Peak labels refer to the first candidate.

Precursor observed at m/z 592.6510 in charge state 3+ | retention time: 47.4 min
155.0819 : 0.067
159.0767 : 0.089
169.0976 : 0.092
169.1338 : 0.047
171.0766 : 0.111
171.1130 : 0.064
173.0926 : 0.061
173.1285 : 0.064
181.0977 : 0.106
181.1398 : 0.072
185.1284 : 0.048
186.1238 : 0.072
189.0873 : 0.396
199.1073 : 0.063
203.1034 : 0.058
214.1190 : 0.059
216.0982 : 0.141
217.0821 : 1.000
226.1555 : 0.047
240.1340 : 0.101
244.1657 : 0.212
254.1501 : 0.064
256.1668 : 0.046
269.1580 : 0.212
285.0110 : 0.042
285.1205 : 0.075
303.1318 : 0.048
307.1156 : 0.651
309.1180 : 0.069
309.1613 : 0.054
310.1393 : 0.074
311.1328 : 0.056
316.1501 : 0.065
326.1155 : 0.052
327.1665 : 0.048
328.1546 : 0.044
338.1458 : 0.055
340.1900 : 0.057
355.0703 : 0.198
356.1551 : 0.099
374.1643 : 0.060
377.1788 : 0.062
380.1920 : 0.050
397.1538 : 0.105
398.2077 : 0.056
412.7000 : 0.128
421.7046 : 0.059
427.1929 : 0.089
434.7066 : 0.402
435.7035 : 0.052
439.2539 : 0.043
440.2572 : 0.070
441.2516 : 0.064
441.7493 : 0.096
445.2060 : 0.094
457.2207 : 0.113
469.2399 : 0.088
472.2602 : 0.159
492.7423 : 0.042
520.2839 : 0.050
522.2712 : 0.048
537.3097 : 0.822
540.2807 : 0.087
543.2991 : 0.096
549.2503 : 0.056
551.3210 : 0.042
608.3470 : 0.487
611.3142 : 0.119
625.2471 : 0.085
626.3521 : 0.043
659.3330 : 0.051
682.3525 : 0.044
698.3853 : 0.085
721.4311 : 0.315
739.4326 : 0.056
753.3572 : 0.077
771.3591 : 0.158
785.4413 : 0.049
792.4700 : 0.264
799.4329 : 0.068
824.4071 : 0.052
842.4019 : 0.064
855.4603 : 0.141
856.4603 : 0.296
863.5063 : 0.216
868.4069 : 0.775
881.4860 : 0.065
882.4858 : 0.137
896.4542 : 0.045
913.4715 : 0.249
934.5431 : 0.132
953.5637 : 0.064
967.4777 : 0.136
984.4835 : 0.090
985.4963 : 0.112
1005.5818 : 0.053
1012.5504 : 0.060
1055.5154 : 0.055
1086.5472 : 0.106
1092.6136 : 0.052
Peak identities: 181.1398 = y1; 440.2572 = y4; 537.3097 = y5; 269.1580 = y5²⁺; 608.3470 = y6; 721.4311 = y7; 792.4700 = y8; 863.5063 = y9; 934.5431 = y10; 1005.5818 = y11; 1092.6136 = y12; 216.0982 = b3; 303.1318 = b4; 374.1643 = b5; 445.2060 = b6; 771.3591 = b10; 842.4019 = b11; 984.4835 = b13; 1055.5154 = b14; 520.2839 = y5-NH3; 285.1205 = b4-H2O; 356.1551 = b5-H2O; 427.1929 = b6-H2O; 753.3572 = b10-H2O; 214.1190 = internal AAA; 240.1340 = internal AAP; 256.1668 = internal AAL; 327.1665 = internal SAAP; 398.2077 = internal PAASA; 469.2399 = internal PAASAA
Top hit: SGASAAPAASAAAALAPSATR[+6.0201]
How sure: 99%
PTMs: a heavy SILAC label on R21
Chemical formula: C67[13C]6H124N24O27
Explained intensity: 33%
Cleavages seen: 14 of 20
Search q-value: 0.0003
Protein match: Centromere protein V (CENPV, Q7Z7K6)
Taxon: Homo sapiens
Precursor neutral mass: 1774.931 Da
Residues whose order the peaks leave open: S1-A3, P7-A9, S18-T20

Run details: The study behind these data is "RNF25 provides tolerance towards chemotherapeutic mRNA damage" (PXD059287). Taxon: Homo sapiens. The peptides come from proteins digested with trypsin. Setup: Q Exactive Plus, HCD.